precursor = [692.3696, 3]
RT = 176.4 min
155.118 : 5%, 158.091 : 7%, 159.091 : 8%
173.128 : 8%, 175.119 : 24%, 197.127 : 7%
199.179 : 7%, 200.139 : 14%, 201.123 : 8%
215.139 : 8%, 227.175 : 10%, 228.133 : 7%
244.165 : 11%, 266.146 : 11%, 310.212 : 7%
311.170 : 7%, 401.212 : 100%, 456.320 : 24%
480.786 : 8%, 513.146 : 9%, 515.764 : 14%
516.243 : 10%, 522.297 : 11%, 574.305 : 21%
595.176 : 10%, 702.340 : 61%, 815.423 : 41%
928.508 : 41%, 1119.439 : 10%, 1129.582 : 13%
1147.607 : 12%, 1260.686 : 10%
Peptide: FKKGDELETVILSVDPER 90%
Chemical formula: C92H151N23O31 | Theoretical neutral mass: 2074.0946 Da | Backbone bonds with an ion: 6 of 17 | From protein: Small ribosomal subunit protein bS1 (rpsA, Q9HZ71) | Position in protein: 409-426 | Precursor neutral mass: 2074.087 Da | Residues the ladder does not order: F1-V10, S13-V14, P16-E17
Marked peaks:
175.12 y1
401.21 y3
516.24 y4
702.34 y6
815.42 y7
928.51 y8
1147.61 b10
574.31 b10(2+)
1260.69 b11
158.09 y1-NH3
515.76 b9-H2O(2+)
1129.58 b10-H2O
173.13 int TV-CO
199.18 int IL-CO
201.12 int TV
227.18 int IL

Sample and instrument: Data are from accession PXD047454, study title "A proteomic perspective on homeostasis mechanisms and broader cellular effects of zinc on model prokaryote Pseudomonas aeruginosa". Species: Pseudomonas aeruginosa PAO1. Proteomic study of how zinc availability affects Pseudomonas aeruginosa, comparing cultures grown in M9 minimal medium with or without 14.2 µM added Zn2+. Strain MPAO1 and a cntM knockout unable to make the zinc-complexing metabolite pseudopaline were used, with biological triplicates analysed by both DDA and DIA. Conditions of this sample: material: cells; medium: M9 minimal medium; time: 16 h (mid-log phase). Cleaved with trypsin. Note that the instrument was Q Exactive.